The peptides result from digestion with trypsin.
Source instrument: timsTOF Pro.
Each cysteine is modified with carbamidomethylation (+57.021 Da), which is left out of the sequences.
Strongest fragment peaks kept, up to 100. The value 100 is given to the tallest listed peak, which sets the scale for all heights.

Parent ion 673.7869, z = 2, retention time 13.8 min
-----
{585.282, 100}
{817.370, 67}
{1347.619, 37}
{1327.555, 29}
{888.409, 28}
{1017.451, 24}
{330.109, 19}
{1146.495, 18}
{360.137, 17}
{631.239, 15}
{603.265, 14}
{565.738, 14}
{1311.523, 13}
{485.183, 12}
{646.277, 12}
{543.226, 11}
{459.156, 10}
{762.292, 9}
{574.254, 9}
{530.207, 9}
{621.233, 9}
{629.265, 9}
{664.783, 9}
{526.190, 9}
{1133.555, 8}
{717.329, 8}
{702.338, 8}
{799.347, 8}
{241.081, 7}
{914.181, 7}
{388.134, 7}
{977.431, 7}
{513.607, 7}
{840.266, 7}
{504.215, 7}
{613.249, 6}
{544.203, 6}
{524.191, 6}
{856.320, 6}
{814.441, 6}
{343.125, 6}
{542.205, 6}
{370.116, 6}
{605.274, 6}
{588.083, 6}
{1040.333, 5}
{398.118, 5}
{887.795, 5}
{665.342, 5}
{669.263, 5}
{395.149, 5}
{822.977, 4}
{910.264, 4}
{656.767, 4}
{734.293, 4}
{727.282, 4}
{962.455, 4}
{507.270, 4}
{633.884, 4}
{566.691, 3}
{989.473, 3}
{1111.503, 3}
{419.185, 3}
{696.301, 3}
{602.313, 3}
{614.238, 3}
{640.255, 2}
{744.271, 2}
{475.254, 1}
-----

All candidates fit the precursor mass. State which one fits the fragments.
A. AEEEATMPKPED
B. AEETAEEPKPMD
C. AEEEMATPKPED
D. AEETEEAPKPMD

It is A, AEEEATMPKPED.

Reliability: firm
Peak labels: y3 at 360.137 | internal EEE at 388.134 | b5 at 530.207 | y5 at 585.282 | b6-18 at 613.249 | y11-18^2 at 629.265 | parent-18^2 at 664.783 | a7 at 734.293 | b7 at 762.292 | y7 at 817.370 | y8 at 888.409 | y9 at 1017.451 | y10 at 1146.495